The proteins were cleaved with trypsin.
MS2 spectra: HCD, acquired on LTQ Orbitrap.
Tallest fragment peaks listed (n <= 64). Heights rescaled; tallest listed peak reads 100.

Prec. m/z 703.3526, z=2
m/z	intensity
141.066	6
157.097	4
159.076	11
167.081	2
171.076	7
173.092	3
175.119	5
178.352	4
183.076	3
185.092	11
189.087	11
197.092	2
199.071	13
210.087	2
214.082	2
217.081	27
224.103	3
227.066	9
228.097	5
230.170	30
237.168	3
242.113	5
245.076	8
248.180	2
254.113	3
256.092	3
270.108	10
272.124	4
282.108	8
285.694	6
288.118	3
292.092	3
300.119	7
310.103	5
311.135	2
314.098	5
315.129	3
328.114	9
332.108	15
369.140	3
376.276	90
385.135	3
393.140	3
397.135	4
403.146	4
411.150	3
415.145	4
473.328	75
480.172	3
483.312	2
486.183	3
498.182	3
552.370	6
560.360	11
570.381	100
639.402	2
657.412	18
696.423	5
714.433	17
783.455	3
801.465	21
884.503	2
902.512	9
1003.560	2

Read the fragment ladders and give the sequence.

For precursor m/z 703.3526 and charge 2+: neutral mass 1404.691 Da.

For the y series, read from the C-terminus and start from water plus a proton (19.018):
y1 376.276: +357.258 = K(+229.16)
y2 473.328: +97.052 = P
y3 570.381: +97.053 = P
y4 657.412: +87.031 = S
y5 714.433: +57.021 = G
y6 801.465: +87.032 = S
y7 902.512: +101.047 = T
y8 1003.560: +101.048 = T
Remaining mass between the last y ion and MH+: 402.14 = a gap (residues unknown)

The b series is read from the N-terminus and starts from a proton (1.007):
b2 159.076: +158.069 = possibly A + S, or G + T
b3 288.118: +129.042 = E
b4 403.146: +115.028 = D

The steps fix <158.069>EDTTSGSPPK[TMT6plex], where a mass stands for residues that they leave open.

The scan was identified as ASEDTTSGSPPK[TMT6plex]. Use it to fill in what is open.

Gap 158.069 -> AS (158.069)
Total: 1404.694 Da calculated, 1404.691 Da from the precursor.

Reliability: very high
Peak assignments: 376.28 y1 | 473.33 y2 | 570.38 y3 | 657.41 y4 | 714.43 y5 | 801.47 y6 | 902.51 y7 | 1003.56 y8 | 159.08 b2 | 288.12 b3 | 403.15 b4 | 552.37 y3-H2O | 639.40 y4-H2O | 696.42 y5-H2O | 783.46 y6-H2O | 884.50 y7-H2O | 141.07 b2-H2O | 270.11 b3-H2O | 385.14 b4-H2O | 486.18 b5-H2O | 157.10 internal-SP-CO | 167.08 internal-SP-H2O | 171.08 internal-TS-H2O | 185.09 internal-SP | 189.09 internal-TS | 199.07 internal-SE-H2O | 217.08 internal-SE | 224.10 internal-GSP-H2O | 227.07 internal-ED-H2O | 242.11 internal-GSP | 245.08 internal-ED | 314.10 internal-SED-H2O | 332.11 internal-SED | 230.17 intact tag